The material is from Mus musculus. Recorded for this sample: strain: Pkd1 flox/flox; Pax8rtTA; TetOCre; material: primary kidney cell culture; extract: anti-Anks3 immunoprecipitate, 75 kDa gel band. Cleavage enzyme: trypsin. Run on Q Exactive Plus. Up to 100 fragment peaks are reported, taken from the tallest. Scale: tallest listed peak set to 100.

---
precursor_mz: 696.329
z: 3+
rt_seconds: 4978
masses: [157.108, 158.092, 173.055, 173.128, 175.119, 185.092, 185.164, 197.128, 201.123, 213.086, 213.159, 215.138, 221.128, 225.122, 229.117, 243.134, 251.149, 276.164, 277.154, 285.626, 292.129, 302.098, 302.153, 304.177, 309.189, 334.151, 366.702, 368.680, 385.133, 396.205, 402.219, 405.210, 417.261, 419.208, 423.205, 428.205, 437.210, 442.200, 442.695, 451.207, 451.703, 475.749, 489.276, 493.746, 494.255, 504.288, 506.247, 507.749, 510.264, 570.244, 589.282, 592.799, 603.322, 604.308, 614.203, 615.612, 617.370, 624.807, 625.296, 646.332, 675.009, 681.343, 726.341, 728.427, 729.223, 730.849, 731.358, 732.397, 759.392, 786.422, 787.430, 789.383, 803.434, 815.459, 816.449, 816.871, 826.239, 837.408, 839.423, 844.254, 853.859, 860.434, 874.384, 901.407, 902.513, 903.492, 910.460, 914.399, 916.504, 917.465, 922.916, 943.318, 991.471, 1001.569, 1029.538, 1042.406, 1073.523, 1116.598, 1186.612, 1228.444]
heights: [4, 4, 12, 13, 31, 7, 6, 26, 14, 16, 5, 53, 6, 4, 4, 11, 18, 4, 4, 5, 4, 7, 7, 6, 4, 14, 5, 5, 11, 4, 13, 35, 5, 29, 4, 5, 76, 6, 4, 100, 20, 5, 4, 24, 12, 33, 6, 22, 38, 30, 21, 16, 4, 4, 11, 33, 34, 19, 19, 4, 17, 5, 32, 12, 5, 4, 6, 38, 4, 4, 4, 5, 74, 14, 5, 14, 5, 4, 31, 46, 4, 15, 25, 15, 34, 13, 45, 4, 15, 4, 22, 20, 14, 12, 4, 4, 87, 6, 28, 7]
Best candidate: ELPDGDNDDDVVADISNRK, 0.90
Modifications: none; Calculated mass: 2085.9451 Da; Explained intensity: 27%; Cleavages seen: 12 of 18; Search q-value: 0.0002; Taxon: Mus musculus; Observed mass: 2085.965 Da; Cleavage: one end was not made by the enzyme
Peak annotations: 417.261 y3, 504.288 y4, 617.370 y5, 309.189 y5(2+), 732.397 y6, 366.702 y6(2+), 803.434 y7, 402.219 y7(2+), 902.513 y8, 1001.569 y9, 1116.598 y10, 730.849 y13(2+), 816.871 y15(2+), 874.384 y16(2+), 922.916 y17(2+), 615.612 y17(3+), 243.134 b2, 914.399 y17-NH3(2+), 225.122 b2-H2O, 215.138 a2, 385.133 int. PDGD, 614.203 int. PDGDND